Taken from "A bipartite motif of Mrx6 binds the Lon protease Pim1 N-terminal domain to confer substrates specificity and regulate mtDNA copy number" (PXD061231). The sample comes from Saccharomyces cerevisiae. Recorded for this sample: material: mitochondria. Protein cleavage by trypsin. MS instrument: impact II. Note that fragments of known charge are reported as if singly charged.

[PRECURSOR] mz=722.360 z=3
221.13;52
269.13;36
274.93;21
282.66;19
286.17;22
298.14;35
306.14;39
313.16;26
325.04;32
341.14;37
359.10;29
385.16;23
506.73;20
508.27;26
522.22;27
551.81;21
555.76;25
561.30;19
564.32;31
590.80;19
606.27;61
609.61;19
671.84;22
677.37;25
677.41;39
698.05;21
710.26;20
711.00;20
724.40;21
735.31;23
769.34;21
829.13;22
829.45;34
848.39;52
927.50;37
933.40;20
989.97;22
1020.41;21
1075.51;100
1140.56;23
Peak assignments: 1075.51 [b9+], 606.27 [b5+], 848.39 [b7+], 927.50 [y7+], 564.32 [y4+], 735.31 [b6+], 282.66 [y4++]
Peptide: NGRDYEILNYSYLIFER
Confidence: probable
PTMs: none | Chemical formula: C99H145N25O30 | Theoretical neutral mass: 2164.0589 Da | Bonds covered: 6 of 16 | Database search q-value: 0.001 | Observed mass: 2164.058 Da | Order taken from the database: N1-Y5, L8-N9, S11-L13, I14-R17